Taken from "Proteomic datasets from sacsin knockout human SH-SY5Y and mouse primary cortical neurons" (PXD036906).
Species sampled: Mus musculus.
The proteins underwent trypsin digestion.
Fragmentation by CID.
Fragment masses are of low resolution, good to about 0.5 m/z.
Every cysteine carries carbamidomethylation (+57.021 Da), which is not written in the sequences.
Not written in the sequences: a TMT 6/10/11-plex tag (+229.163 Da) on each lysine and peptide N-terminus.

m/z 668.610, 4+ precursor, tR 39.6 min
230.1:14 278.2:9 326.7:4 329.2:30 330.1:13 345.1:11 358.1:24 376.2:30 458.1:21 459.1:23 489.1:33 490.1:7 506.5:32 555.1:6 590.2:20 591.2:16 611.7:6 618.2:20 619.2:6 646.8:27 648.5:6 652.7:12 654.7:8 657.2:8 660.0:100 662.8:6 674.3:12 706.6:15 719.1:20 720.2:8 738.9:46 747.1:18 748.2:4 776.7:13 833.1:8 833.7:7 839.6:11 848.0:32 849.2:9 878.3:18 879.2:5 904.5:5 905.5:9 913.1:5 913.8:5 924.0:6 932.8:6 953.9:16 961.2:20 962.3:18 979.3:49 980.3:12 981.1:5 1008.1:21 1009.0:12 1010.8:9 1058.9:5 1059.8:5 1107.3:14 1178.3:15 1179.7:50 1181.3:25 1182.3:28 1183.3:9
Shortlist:
* DLPPPPPPDRPYSVGAETRPQR (confidence 0.99)
Mods: only the fixed ones
Share of listed intensity explained: 21%
Protein match: E3 ubiquitin-protein ligase CBL (Cbl, P22682)
Residues: 539-560
Protein's organism: Mus musculus
Neutral mass: 2670.411 Da
Order not shown by the fragments: P7-D9, R10-E17, T18-R22
Annotated peaks: y5 at 657.2, y5++ at 329.2, y13+++ at 506.5, y16++ at 913.8, y18++ at 1010.8, y18+++ at 674.3, y19+++ at 706.6, y20+++ at 738.9, y21+++ at 776.7, b1 at 345.1, b17++ at 1008.1, y16-H2O++ at 904.5, b2 or y8++ at 458.1